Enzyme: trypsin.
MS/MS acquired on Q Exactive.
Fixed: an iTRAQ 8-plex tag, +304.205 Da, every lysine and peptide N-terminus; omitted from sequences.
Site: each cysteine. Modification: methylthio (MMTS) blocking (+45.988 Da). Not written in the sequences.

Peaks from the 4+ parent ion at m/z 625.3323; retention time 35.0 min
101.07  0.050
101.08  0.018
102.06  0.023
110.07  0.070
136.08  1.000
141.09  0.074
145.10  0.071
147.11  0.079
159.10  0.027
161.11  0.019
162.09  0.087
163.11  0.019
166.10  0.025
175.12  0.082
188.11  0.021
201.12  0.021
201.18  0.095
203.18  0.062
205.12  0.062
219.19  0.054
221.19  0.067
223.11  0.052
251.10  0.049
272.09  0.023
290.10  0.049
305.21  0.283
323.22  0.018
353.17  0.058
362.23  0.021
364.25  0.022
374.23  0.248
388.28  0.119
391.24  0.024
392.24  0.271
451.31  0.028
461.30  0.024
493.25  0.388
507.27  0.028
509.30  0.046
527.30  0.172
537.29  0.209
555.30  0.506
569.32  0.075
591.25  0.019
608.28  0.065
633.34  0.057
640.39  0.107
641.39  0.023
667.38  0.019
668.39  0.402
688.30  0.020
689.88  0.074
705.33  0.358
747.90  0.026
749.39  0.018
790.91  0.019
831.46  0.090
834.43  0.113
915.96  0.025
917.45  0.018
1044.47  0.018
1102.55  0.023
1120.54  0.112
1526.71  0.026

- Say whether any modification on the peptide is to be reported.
  No, none to report.

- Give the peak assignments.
  175.12 = y1 +R; 493.25 = y4 +GNF; 608.28 = y5 +D; 705.33 = y6 +P; 353.17 = y6(2+); 569.32 = y7(2+) +K; 633.34 = y8(2+) +Q; 689.88 = y9(2+) +L; 790.91 = y11(2+) +SD; 834.43 = y12(2+) +S; 915.96 = y13(2+) +Y; 392.24 = b1 +S; 555.30 = b2 +Y; 668.39 = b3 +I; 831.46 = b4 +Y; 1120.54 = b7 +SSD; 591.25 = y5-NH3; 688.30 = y6-NH3; 537.29 = b2-H2O; 364.25 = a1; 527.30 = a2; 640.39 = a3; 223.11 = internal-YS-CO; 251.10 = internal-YS; 272.09 = internal-SSD-H2O; 290.10 = internal-SSD; 101.07 = Imm-Q; 136.08 = Imm-Y; 305.21 = intact tag

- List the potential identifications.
  1. SYIYSSDLQKPDGNFR (very high)

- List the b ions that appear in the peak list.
  b1, b2, b3, b4 and b7.

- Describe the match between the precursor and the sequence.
  The m/z should be 625.3338 in theory, so the error is -2.5 ppm.

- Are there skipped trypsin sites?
  No, none.

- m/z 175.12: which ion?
  That peak, m/z 175.12, is y1: the last residue (R), charge 1+.